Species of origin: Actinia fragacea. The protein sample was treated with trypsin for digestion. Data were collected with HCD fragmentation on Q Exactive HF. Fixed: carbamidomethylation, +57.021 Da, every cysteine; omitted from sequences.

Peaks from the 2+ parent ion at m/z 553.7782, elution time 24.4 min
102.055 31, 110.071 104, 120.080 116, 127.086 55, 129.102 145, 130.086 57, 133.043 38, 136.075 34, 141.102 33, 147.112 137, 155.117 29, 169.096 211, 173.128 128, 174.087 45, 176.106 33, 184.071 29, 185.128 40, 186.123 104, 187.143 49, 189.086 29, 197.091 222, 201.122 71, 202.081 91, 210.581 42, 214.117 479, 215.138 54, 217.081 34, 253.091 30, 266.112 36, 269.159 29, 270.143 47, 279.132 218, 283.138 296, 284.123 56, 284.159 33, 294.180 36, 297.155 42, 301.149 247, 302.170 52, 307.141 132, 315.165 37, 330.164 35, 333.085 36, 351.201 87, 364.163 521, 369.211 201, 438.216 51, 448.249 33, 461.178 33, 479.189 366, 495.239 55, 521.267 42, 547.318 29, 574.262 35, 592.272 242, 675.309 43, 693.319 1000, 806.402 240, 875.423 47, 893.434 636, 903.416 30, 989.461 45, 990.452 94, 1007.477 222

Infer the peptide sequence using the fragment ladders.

Precursor (2+) at m/z 553.7782: neutral mass 1105.542 Da.

The y series is read from the C-terminus and starts from water plus a proton (19.018):
y1 147.112: +128.094 = K
y2 307.141: +160.029 = C(+57.02)
y3 364.163: +57.022 = G
y4 479.189: +115.026 = D
y5 592.272: +113.083 = L/I
y6 693.319: +101.047 = T
y7 806.402: +113.083 = L/I
y8 893.434: +87.032 = S
y9 1007.477: +114.043 = N
Whole peptide (MH+) minus the last y ion: 99.07 = V

Series: b; read from: N-terminus; start: a proton (1.007):
b2 214.117: +213.110 = possibly G + R, or N + V
b3 301.149: +87.032 = S

The match is the peptide VNSITLDGCK. Its calculated mass is 1105.544 Da. Caveat: nothing in these steps tells L from I.

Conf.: 99%
Peak assignments: 147.112 is y_1 +K, 307.141 is y_2 +C, 364.163 is y_3 +G, 479.189 is y_4 +D, 592.272 is y_5 +L, 693.319 is y_6 +T, 806.402 is y_7 +I, 893.434 is y_8 +S, 1007.477 is y_9 +N, 214.117 is b_2 +VN, 301.149 is b_3 +S, 129.102 is y_1-H2O, 130.086 is y_1-NH3, 461.178 is y_4-H2O, 574.262 is y_5-H2O, 675.309 is y_6-H2O, 875.423 is y_8-H2O, 438.216 is y_8-H2O^2, 989.461 is y_9-H2O, 990.452 is y_9-NH3, 495.239 is y_9-H2O^2, 197.091 is b_2-NH3, 283.138 is b_3-H2O, 284.123 is b_3-NH3, 186.123 is a_2, 173.128 is int. SI-CO, 174.087 is int. NS-CO, 184.071 is int. NS-H2O, 187.143 is int. IT-CO, 201.122 is int. SI, 202.081 is int. NS, 215.138 is int. IT, 284.159 is int. SIT-H2O, 297.155 is int. NSI-H2O, 302.170 is int. SIT, 315.165 is int. NSI, 330.164 is int. TLD, 333.085 is int. DGC, 133.043 is imm(C(cam))